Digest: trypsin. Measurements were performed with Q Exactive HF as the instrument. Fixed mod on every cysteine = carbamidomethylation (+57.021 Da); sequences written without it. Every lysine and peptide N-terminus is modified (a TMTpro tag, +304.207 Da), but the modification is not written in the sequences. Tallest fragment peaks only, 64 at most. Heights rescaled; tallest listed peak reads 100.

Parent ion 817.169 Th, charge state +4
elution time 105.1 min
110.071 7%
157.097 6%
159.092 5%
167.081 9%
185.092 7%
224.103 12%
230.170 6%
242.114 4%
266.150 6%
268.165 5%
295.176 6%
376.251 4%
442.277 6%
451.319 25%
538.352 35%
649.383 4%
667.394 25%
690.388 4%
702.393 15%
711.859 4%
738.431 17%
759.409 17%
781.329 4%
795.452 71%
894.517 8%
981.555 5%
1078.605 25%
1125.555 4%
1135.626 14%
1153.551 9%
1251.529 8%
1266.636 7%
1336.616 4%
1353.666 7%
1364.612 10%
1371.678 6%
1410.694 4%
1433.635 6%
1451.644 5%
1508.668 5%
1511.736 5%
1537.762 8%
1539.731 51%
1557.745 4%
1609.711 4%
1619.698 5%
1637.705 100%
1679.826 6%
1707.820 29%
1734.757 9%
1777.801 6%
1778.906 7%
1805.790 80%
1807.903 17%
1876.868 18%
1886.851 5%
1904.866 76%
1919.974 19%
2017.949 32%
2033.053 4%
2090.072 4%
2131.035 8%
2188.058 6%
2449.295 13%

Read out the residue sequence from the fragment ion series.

Neutral precursor mass: 3264.647 Da, from m/z 817.169 at charge 4+.

y series from the C-terminal end, starting value H2O + H+ (19.018):
y1 451.319: +432.301 = K(+304.21)
y2 538.352: +87.033 = S
y3 667.394: +129.042 = E
y4 738.431: +71.037 = A
y5 795.452: +57.021 = G
y6 894.517: +99.065 = V
y7 981.555: +87.038 = S
y8 1078.605: +97.050 = P
y9 1135.626: +57.021 = G
MH+ minus the last y ion: 2130.03 = an unread stretch

b ladder (N-terminus first), start = proton (1.007):
b1 376.251: +375.244 = A with the terminal +304.21
b 690.388: +314.137 = perhaps Q + W (order unknown)
b 1251.529: +561.141 = an unread stretch
b 1364.612: +113.083 = L/I
b 1451.644: +87.032 = S
b 1508.668: +57.024 = G
b 1637.705: +129.037 = E
b 1734.757: +97.052 = P
b 1805.790: +71.033 = A
b 1904.866: +99.076 = V
b 2017.949: +113.083 = L/I
b 2131.035: +113.086 = L/I
b 2188.058: +57.023 = G

That gives A<gap 314.137><gap 561.141>LSGEPAVLLGPSVGAESK; these steps do not settle the rest. I and L are not distinguished.

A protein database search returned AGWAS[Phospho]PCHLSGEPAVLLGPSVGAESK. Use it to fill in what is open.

314.137: GWA, 314.138 by calculation
561.141: S[Phospho]PC[Carbamidomethyl]H, 561.141 by calculation
Its calculated mass is 3264.650 Da, and the precursor gives 3264.647.

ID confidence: 99%
Ions assigned:
  110.071 immonium H
  157.097 internal VG
  159.092 immonium W
  167.081 internal PS-H2O
  185.092 internal PS
  224.103 internal GPS-H2O
  242.114 internal GPS
  268.165 internal PAV
  376.251 b1+
  451.319 y1+
  538.352 y2+
  649.383 y3-H2O+
  667.394 y3+
  690.388 b4+
  738.431 y4+
  759.409 b5-H3PO4+
  795.452 y5+
  894.517 y6+
  981.555 y7+
  1078.605 y8+
  1135.626 y9+
  1153.551 b8-H3PO4+
  1251.529 b8+
  1266.636 b9-H3PO4+
  1336.616 a9+
  1353.666 b10-H3PO4+
  1364.612 b9+
  1410.694 b11-H3PO4+
  1433.635 b10-H2O+
  1451.644 b10+
  1508.668 b11+
  1539.731 b12-H3PO4+
  1609.711 a12+
  1619.698 b12-H2O+
  1637.705 b12+
  1707.820 b14-H3PO4+
  1734.757 b13+
  1777.801 a14+
  1805.790 b14+
  1876.868 a15+
  1886.851 b15-H2O+
  1904.866 b15+
  1919.974 b16-H3PO4+
  2017.949 b16+
  2033.053 b17-H3PO4+
  2090.072 b18-H3PO4+
  2131.035 b17+
  2188.058 b18+